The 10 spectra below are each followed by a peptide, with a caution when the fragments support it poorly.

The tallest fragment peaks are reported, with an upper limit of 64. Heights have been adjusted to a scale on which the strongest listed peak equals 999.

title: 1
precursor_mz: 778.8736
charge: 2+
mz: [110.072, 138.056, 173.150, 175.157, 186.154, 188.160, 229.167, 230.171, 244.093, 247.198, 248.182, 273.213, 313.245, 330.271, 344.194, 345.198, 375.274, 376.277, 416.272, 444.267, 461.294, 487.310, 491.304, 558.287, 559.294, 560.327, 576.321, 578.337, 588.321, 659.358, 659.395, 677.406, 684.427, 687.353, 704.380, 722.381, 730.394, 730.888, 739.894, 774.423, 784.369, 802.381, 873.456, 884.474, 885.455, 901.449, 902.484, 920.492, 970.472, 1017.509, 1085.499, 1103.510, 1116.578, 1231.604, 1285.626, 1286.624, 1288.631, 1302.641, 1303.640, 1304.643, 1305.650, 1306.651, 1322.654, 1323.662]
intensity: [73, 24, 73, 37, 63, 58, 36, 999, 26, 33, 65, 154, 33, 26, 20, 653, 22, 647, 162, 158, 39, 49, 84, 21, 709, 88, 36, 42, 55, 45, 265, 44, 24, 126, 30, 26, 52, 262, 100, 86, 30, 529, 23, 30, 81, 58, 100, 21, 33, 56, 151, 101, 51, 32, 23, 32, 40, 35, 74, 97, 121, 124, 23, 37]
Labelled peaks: nothing assigned
Best match: no confident match

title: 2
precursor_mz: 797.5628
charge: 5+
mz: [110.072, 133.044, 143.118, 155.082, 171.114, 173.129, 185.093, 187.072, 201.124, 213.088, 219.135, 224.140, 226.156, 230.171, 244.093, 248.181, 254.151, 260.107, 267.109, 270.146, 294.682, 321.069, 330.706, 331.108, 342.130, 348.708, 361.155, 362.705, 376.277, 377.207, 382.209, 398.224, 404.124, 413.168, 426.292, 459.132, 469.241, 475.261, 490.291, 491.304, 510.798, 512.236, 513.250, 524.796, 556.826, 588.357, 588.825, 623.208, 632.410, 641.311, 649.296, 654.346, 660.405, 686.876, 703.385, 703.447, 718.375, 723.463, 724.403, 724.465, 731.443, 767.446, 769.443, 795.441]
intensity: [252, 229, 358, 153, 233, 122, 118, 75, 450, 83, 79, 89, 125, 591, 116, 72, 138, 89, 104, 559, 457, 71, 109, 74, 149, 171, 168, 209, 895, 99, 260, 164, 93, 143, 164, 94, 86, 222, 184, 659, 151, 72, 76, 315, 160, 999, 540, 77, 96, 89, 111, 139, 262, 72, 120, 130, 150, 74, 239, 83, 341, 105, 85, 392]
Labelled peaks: nothing assigned
Best match: no confident match

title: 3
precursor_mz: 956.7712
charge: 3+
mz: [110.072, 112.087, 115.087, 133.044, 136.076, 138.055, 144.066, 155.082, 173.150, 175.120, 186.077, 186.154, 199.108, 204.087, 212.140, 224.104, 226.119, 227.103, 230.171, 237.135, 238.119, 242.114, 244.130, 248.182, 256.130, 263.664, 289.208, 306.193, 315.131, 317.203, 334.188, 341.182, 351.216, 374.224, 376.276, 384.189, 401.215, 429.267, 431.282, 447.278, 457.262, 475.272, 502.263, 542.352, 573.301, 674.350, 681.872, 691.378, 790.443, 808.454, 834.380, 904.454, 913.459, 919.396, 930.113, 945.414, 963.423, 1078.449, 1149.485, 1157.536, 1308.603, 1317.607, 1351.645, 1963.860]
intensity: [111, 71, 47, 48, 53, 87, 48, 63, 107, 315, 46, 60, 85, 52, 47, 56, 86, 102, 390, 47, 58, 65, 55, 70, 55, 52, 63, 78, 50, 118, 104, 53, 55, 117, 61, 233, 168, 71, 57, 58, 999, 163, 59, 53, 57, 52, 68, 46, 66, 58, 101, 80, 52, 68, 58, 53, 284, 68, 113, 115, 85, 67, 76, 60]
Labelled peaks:
* 175.120 = y1
* 401.215 = y3
* 502.263 = y4
* 573.301 = y5
* 674.350 = y6
* 834.380 = y7
* 963.423 = y8
* 1078.449 = y9
* 1149.485 = y10
* 1963.860 = y18
* 1157.536 = y21^2+
* 317.203 = b1
* 374.224 = b2
* 384.189 = y3-NH3
* 945.414 = y8-H2O
* 457.262 = b3-H3PO4
* 681.872 = b12-H3PO4^2+
* 904.454 = b16-H3PO4^2+
* 289.208 = a1
* 155.082 = PG internal
* 199.108 = TP internal
* 224.104 = PGS-H2O internal
* 226.119 = GSV-H2O internal
* 227.103 = PQ(+0.98) internal
* 242.114 = PGS internal
* 244.130 = GSV internal
* 315.131 = QAD internal
* 341.182 = PGSV internal
* 351.216 = PPR internal
* 112.087 = Imm-R-NH3
* 133.044 = Imm-C(cam)
* 230.171 = intact tag
Best match: (+229.16)-SGT(+79.97)PPRPGSVTNMQADEC(+57.02)TATPQ(+0.98)R
Conf.: 60%
Alternatives: (+229.16)-SGTPPRPGS(+79.97)VTNMQADEC(+57.02)TATPQ(+0.98)R, 20%; (+229.16)-SGTPPRPGSVT(+79.97)NMQADEC(+57.02)TATPQ(+0.98)R, 15%
Same sequence; the site is what is uncertain.

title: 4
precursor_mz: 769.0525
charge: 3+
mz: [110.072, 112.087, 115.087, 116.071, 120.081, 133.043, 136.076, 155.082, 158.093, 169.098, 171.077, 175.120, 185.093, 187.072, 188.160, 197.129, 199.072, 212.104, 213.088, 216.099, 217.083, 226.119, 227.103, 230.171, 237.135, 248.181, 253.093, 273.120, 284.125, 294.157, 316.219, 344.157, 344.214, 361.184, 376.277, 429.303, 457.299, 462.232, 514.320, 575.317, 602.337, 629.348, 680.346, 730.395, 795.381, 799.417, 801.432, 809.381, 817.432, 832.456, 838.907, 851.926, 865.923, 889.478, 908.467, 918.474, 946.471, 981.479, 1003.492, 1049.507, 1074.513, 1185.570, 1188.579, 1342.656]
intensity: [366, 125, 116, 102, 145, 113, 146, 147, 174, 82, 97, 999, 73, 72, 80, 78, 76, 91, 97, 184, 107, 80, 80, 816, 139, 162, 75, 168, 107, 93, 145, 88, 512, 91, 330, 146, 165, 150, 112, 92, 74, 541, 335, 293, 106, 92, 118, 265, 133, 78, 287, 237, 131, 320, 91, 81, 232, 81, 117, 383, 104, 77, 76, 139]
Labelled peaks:
* 175.120 = y1
* 361.184 = y3
* 462.232 = y4
* 575.317 = y5
* 832.456 = y8
* 889.478 = y9
* 1049.507 = y10
* 680.346 = y13^2+
* 838.907 = y16^2+
* 981.479 = y19^2+
* 344.214 = b1
* 457.299 = b2
* 514.320 = b3
* 629.348 = b4
* 730.395 = b5
* 817.432 = b6
* 946.471 = b7
* 1003.492 = b8
* 809.381 = b14^2+
* 865.923 = b15^2+
* 158.093 = y1-NH3
* 273.120 = y2-NH3
* 344.157 = y3-NH3
* 1188.579 = y11-NH3
* 1342.656 = y13-NH3
* 799.417 = b6-H2O
* 316.219 = a1
* 429.303 = a2
* 918.474 = a7
* 155.082 = GP internal
* 187.072 = EG internal
* 199.072 = N(+0.98)T-H2O internal
* 217.083 = N(+0.98)T internal
* 284.125 = EGP internal
* 112.087 = Imm-R-NH3
* 133.043 = Imm-C(cam)
* 230.171 = intact tag
Best match: (+229.16)-NIGN(+0.98)TSEGPRC(+57.02)GGSLLTADR
Conf.: 99%
Alternatives: none

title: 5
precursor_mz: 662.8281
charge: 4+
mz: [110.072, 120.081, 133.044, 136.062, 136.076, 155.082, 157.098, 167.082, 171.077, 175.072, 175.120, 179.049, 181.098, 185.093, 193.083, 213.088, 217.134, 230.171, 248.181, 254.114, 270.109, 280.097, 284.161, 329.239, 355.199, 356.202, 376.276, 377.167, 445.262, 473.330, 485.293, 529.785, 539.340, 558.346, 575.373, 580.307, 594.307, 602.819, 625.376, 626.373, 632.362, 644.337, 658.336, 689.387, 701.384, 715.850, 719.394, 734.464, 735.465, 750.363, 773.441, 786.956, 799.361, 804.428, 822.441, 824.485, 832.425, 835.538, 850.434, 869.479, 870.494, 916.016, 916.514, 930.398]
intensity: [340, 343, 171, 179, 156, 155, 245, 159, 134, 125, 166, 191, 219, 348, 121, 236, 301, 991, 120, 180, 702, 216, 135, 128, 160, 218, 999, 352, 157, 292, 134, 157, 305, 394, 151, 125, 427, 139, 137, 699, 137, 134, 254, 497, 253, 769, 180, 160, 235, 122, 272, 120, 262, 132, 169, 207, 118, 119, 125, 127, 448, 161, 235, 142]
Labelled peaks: nothing assigned
Best match: not identified

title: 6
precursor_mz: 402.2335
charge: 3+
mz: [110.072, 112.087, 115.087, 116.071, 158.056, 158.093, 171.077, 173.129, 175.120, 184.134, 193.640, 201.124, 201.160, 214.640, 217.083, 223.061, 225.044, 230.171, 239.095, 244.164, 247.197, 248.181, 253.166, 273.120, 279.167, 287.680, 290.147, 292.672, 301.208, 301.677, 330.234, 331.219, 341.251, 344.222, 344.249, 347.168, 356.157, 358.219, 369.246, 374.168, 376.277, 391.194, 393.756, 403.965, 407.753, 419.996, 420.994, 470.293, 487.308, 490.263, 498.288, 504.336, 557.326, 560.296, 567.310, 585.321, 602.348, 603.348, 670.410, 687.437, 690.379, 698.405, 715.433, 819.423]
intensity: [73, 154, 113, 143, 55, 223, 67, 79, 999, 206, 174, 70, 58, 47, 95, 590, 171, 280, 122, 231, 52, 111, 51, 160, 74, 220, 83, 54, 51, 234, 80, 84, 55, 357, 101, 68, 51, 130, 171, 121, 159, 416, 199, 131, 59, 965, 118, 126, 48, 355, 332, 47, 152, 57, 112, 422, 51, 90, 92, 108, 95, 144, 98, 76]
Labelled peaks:
* 175.120 = y1
* 290.147 = y2
* 391.194 = y3
* 490.263 = y4
* 603.348 = y5
* 690.379 = y6
* 819.423 = y7
* 193.640 = b1^2+
* 602.348 = b3
* 301.677 = b3^2+
* 715.433 = b4
* 358.219 = b4^2+
* 407.753 = b5^2+
* 158.093 = y1-NH3
* 273.120 = y2-NH3
* 374.168 = y3-NH3
* 498.288 = b2-NH3
* 585.321 = b3-NH3
* 292.672 = b3-H2O^2+
* 698.405 = b4-NH3
* 687.437 = a4
* 173.129 = SL-CO internal
* 201.124 = SL internal
* 217.083 = ES internal
* 112.087 = Imm-R-NH3
* 230.171 = intact tag
Best match: (+229.16)-RESLVTN(+0.98)R
Conf.: 99%
Alternatives: none

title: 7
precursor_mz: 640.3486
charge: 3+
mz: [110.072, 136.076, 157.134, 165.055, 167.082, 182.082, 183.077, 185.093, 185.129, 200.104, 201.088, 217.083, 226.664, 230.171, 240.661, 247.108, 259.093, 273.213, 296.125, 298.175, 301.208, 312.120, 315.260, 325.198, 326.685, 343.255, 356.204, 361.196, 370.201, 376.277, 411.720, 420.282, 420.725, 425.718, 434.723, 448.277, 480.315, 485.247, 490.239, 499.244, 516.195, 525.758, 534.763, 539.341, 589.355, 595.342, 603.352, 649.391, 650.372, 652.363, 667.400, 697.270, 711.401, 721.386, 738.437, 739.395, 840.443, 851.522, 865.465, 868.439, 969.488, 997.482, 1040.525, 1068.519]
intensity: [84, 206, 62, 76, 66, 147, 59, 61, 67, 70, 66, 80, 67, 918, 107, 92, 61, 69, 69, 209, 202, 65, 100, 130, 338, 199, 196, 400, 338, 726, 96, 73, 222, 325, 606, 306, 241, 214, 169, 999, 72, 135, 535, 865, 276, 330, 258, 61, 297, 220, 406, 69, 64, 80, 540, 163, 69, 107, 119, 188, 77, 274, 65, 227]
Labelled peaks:
* 376.277 = y1
* 539.341 = y2
* 667.400 = y3
* 738.437 = y4
* 851.522 = y5
* 343.255 = b1
* 480.315 = b2
* 240.661 = b2^2+
* 595.342 = b3
* 298.175 = b3^2+
* 652.363 = b4
* 326.685 = b4^2+
* 739.395 = b5
* 370.201 = b5^2+
* 868.439 = b6
* 434.723 = b6^2+
* 997.482 = b7
* 499.244 = b7^2+
* 1068.519 = b8
* 534.763 = b8^2+
* 649.391 = y3-H2O
* 650.372 = y3-NH3
* 721.386 = b5-H2O
* 361.196 = b5-H2O^2+
* 425.718 = b6-H2O^2+
* 490.239 = b7-H2O^2+
* 525.758 = b8-H2O^2+
* 315.260 = a1
* 711.401 = a5
* 840.443 = a6
* 969.488 = a7
* 1040.525 = a8
* 157.134 = AL-CO internal
* 183.077 = EA-H2O internal
* 185.129 = AL internal
* 200.104 = AQ internal
* 201.088 = EA internal
* 217.083 = SE internal
* 259.093 = EE internal
* 110.072 = Imm-H
* 136.076 = Imm-Y
* 230.171 = intact tag
Best match: (+229.16)-IHN(+0.98)GSEEALAQYK(+229.16)
Conf.: 99%
Alternatives: none

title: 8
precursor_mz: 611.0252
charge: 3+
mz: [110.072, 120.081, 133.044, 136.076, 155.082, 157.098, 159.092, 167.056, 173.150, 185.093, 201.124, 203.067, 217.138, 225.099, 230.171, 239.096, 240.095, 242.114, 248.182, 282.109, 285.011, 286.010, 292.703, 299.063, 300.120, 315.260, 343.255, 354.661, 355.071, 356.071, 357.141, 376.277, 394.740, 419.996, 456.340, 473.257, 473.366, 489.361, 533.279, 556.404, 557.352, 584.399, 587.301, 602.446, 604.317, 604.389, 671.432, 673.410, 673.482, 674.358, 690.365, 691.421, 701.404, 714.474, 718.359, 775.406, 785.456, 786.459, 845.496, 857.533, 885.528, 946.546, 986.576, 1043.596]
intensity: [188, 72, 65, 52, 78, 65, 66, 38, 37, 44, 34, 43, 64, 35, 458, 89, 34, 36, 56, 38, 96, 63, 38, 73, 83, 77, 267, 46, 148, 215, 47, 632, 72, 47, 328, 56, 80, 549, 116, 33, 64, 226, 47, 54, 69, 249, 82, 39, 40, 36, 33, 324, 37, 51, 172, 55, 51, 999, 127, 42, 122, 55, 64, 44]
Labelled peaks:
* 376.277 = y1
* 489.361 = y2
* 602.446 = y3
* 343.255 = b1
* 456.340 = b2
* 315.260 = a1
* 159.092 = Imm-W
* 230.171 = intact tag
Best match: (+229.16)-ILENN(+0.98)TQWLLK(+229.16)
Conf.: 35%
Alternatives: (+229.16)-ILEN(+0.98)NTQWLLK(+229.16), 30%; (+229.16)-ILENNTQ(+0.98)WLLK(+229.16), 20%
Same sequence; the site is what is uncertain.

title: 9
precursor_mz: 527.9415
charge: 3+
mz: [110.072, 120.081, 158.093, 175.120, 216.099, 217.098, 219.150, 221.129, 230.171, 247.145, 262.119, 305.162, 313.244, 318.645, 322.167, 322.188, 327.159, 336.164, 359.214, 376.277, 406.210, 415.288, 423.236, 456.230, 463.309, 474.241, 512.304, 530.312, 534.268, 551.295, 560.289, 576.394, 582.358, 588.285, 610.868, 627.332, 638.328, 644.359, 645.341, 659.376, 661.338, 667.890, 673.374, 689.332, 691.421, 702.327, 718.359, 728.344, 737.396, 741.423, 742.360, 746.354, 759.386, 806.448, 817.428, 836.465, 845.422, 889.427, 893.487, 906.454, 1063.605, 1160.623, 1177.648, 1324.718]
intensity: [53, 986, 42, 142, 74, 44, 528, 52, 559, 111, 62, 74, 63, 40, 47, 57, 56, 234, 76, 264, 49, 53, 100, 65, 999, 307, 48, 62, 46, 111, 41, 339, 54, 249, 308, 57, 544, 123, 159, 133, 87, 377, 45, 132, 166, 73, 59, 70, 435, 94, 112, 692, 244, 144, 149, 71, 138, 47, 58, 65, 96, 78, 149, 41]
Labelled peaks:
* 175.120 = y1
* 322.188 = y2
* 423.236 = y3
* 551.295 = y4
* 638.328 = y5
* 737.396 = y6
* 836.465 = y7
* 893.487 = y8
* 359.214 = b1
* 474.241 = b2
* 588.285 = b3
* 689.332 = b4
* 746.354 = b5
* 845.422 = b6
* 158.093 = y1-NH3
* 305.162 = y2-NH3
* 406.210 = y3-NH3
* 534.268 = y4-NH3
* 456.230 = b2-H2O
* 728.344 = b5-H2O
* 560.289 = a3
* 661.338 = a4
* 718.359 = a5
* 817.428 = a6
* 216.099 = NT internal
* 120.081 = Imm-F
* 230.171 = intact tag
Best match: (+229.16)-EN(+0.98)NTGVVSQTFR
Conf.: 95%
Alternatives: none

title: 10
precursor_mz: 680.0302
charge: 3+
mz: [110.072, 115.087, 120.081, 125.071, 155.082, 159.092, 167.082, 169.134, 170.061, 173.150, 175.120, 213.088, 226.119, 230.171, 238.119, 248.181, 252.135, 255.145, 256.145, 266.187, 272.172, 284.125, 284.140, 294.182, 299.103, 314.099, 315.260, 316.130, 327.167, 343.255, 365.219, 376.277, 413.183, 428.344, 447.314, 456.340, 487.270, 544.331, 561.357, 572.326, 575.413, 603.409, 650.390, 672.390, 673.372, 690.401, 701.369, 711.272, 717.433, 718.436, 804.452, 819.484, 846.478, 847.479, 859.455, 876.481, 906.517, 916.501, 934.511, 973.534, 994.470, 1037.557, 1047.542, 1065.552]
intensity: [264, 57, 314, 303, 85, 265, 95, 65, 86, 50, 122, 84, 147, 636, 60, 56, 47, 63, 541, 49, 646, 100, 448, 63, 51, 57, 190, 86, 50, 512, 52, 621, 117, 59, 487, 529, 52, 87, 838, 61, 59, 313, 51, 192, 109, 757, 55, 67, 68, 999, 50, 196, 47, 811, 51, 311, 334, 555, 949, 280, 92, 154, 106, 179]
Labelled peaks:
* 376.277 = y1
* 447.314 = y2
* 561.357 = y3
* 690.401 = y4
* 876.481 = y5
* 973.534 = y6
* 487.270 = y6^2+
* 343.255 = b1
* 456.340 = b2
* 603.409 = b3
* 718.436 = b4
* 847.479 = b5
* 934.511 = b6
* 1065.552 = b7
* 544.331 = y3-NH3
* 672.390 = y4-H2O
* 673.372 = y4-NH3
* 859.455 = y5-NH3
* 916.501 = b6-H2O
* 1047.542 = b7-H2O
* 315.260 = a1
* 428.344 = a2
* 575.413 = a3
* 819.484 = a5
* 906.517 = a6
* 1037.557 = a7
* 256.145 = PW-CO internal
* 284.140 = PW internal
* 316.130 = WE internal
* 413.183 = PWE internal
* 120.081 = Imm-F
* 159.092 = Imm-W
* 230.171 = intact tag
Best match: (+229.16)-LLFN(+0.98)ESMPWENAK(+229.16)
Conf.: 99%
Alternatives: none

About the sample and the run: Material from Mus musculus was analysed. The study examines signaling changes underlying beta-cell dysfunction in obese diabetic db/db mice and their recovery toward a normal phenotype when moved from a hyperglycemic to a euglycemic environment. Pancreatic islets from db/db and wild-type mice were profiled by TMT-based quantitative phosphoproteomics and sialylated N-glycopeptide proteomics.